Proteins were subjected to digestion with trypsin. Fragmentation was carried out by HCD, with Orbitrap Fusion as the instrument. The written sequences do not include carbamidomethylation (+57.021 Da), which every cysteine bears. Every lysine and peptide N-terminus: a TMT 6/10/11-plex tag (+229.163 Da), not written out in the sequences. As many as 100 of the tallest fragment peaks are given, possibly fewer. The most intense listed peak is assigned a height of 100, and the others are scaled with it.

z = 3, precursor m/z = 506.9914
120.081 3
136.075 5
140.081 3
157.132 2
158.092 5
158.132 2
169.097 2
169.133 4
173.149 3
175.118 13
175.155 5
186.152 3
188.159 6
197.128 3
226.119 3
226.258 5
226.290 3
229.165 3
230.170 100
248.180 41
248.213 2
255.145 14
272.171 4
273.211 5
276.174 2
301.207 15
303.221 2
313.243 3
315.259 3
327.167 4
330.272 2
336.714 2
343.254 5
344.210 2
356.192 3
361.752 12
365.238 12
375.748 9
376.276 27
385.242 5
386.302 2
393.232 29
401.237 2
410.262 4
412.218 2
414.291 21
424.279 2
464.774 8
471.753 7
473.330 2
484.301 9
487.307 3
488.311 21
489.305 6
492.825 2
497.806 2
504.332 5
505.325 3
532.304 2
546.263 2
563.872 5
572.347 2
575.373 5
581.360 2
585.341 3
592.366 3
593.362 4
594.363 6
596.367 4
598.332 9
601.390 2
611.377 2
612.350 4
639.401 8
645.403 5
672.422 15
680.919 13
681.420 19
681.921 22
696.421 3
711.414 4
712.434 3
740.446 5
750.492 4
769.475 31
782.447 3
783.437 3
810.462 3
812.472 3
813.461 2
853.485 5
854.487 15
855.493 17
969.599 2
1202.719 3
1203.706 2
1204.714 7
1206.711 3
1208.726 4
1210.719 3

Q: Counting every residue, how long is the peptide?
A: 7 residues.

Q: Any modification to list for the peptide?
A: The answer is no.

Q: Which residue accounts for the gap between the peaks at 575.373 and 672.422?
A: The peaks are 97.049 apart, matching proline (P) with residue mass 97.053.

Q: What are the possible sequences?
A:
1. YKPPAQK, 0.99

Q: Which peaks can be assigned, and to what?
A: imm. Y 136.08; whole tag 230.17; y4++ 336.71; a1 365.24; b2++ 375.75; y1 376.28; y5++ 385.24; b1 393.23; b3++ 424.28; y2-NH3 487.31; y2 504.33; y6++ 563.87; b6++ 572.35; y3 575.37; y4 672.42; b2 750.49; y5 769.48

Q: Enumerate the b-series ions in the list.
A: b1, b2, b3 and b6.

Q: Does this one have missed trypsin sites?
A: It has none.